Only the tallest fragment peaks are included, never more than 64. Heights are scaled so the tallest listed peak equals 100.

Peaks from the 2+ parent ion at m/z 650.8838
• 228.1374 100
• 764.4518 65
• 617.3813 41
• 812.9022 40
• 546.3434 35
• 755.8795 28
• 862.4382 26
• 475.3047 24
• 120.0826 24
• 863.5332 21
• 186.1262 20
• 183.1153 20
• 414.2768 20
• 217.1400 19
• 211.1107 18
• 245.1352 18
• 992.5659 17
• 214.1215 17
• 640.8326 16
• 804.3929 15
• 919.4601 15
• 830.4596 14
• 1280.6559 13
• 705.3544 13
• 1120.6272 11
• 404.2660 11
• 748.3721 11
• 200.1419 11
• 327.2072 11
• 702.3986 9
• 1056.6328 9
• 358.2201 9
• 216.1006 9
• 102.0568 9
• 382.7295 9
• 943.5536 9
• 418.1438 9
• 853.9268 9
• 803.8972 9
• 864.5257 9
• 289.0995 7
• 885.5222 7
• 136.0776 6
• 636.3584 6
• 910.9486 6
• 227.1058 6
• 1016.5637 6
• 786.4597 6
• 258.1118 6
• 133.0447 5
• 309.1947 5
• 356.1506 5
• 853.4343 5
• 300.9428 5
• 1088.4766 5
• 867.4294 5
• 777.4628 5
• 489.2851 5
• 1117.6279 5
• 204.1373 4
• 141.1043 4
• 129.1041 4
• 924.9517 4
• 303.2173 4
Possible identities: {"MILLQTQQVAR": "fairly confident"}
PTMs: none; Molecular formula: C56H101N17O16S; Calculated mass: 1299.7333 Da; Error: +15.2 ppm; Explained intensity: 10%; Bonds covered: 4 of 10; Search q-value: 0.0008; Taxon: Carnobacterium maltaromaticum; Precursor neutral mass: 1299.753 Da; Residues the ladder does not order: M1-I2, T6-R11
Peaks accounted for: 702.3986 y6 | 830.4596 y7 +Q | 943.5536 y8 +L | 1056.6328 y9 +L | 245.1352 b2 +MI | 358.2201 b3 +L | 217.1400 a2
Probably mixed in: INVNTEC(+57.02)QEVFAAATRK (3+), giving 228.1374 b2 | 303.2173 y2 | 327.2072 b3 | 404.2660 y3 | 475.3047 y4 | 546.3434 y5 | 617.3813 y6 | 764.4518 y7 | 992.5659 y9 | 1088.4766 b9 | 1120.6272 y10 | 1280.6559 y11

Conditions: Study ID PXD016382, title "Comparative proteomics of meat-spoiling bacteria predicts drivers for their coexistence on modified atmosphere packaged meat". Recorded for this sample: material: bacterial cells; medium: meat simulation medium; time: exponential growth phase. The sample was digested using trypsin. The measurements used Q Exactive HF-X as the mass spectrometer and HCD for fragmentation.